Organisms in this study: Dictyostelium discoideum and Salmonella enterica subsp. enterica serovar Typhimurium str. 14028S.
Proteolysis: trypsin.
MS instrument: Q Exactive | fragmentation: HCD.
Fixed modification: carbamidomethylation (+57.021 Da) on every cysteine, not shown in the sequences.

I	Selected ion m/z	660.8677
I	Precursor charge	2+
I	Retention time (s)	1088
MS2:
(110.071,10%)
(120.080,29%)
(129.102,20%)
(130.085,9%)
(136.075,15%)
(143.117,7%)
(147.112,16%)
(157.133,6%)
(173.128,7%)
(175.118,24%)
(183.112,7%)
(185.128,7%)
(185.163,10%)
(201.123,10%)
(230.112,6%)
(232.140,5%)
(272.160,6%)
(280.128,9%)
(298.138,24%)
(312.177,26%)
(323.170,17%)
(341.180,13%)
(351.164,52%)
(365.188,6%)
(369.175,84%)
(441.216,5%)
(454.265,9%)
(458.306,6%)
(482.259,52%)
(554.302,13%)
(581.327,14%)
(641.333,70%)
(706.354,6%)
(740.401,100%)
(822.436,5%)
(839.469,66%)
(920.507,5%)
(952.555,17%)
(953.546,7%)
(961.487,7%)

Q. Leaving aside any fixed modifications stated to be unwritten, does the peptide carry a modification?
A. Yes, report cyclisation to pyroglutamate on the N-terminus.

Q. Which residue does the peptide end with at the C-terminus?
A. R, arginine.

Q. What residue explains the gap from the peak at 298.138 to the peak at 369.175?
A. The observed gap, 71.037, agrees with the residue mass of alanine (A), 71.037.

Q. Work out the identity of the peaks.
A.
* 175.118 = y1+ +R
* 312.177 = y2+ +H
* 441.216 = y3+ +E
* 554.302 = y4+ +L
* 641.333 = y5+ +S
* 740.401 = y6+ +V
* 839.469 = y7+ +V
* 952.555 = y8+ +L
* 298.138 = b3+ +(pyro)-QVS
* 369.175 = b4+ +A
* 482.259 = b5+ +L
* 581.327 = b6+ +V
* 822.436 = y7-NH3+
* 280.128 = b3-H2O+
* 351.164 = b4-H2O+
* 183.112 = a2+
* 341.180 = a4+
* 454.265 = a5+
* 157.133 = int AL-CO
* 173.128 = int SL-CO
* 185.128 = int AL
* 201.123 = int SL
* 272.160 = int SAL
* 110.071 = imm(H)

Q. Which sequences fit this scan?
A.
- (pyro)-QVSALVVSLEHR - very high